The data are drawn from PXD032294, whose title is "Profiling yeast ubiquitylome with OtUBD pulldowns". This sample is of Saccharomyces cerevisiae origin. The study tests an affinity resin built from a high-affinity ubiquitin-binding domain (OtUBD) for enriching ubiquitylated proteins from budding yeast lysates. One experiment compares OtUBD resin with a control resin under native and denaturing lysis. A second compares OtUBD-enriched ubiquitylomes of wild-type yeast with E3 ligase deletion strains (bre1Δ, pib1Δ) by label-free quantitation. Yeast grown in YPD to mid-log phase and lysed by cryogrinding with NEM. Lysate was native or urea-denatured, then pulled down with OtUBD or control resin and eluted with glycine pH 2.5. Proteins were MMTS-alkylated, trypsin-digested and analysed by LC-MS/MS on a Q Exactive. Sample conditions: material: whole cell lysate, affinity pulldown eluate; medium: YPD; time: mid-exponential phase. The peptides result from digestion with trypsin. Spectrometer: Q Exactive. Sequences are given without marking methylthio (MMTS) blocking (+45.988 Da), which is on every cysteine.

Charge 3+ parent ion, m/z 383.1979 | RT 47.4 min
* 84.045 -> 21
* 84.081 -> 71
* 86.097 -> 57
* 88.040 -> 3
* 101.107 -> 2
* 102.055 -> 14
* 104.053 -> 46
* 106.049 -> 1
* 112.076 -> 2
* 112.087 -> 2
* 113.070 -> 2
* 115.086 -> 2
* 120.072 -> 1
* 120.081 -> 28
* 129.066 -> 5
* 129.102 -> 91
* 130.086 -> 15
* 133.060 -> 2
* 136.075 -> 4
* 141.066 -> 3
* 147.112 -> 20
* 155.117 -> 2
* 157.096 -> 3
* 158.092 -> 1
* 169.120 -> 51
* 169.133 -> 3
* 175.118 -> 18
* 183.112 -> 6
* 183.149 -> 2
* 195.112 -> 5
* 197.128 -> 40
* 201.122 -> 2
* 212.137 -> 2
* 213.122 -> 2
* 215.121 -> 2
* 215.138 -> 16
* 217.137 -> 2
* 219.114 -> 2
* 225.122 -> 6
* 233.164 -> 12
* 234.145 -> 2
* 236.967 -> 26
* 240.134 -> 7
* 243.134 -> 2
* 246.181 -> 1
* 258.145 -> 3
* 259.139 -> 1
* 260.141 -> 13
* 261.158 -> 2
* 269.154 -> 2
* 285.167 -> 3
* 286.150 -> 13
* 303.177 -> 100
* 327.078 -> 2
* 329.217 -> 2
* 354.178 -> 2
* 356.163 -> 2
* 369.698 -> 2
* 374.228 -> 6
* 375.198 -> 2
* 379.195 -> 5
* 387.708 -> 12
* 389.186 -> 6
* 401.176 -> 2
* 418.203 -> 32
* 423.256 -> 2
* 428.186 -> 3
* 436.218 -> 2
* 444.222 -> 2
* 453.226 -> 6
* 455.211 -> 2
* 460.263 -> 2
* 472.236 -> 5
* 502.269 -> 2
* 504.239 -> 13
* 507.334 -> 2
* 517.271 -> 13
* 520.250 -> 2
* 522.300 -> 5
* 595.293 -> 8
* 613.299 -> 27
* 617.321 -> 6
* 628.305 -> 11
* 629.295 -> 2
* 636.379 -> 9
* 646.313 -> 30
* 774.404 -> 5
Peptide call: ELMKEVDQR, probability 99%
Modifications: none; Formula: C47H82N14O17S; Precursor mass error: +1.4 ppm; Explained intensity: 57%; From protein: Pleiotropic ABC efflux transporter of multiple drugs (PDR5, P33302); Protein's organism: Saccharomyces cerevisiae; Observed mass: 1146.572 Da
Assigned peaks:
84.045  imm(E-H2O)
84.081  imm(K-NH3)
86.097  imm(L/I)
88.040  imm(D)
101.107  imm(K)
102.055  a1
104.053  imm(M)
112.087  imm(R-NH3)
158.092  y1-NH3
175.118  y1
215.138  a2
225.122  b2-H2O
240.134  internal KE-H2O
243.134  b2
258.145  internal KE
259.139  y4²⁺
260.141  internal MK
285.167  y2-H2O
286.150  y2-NH3
303.177  y2
356.163  b3-H2O
379.195  y6-NH3²⁺
387.708  y6²⁺
389.186  internal MKE
401.176  y3-NH3
418.203  y3
444.222  y7-H2O²⁺
453.226  y7²⁺
472.236  internal KEVD
502.269  b4
517.271  y4
613.299  b5-H2O
628.305  y5-H2O
646.313  y5
774.404  y6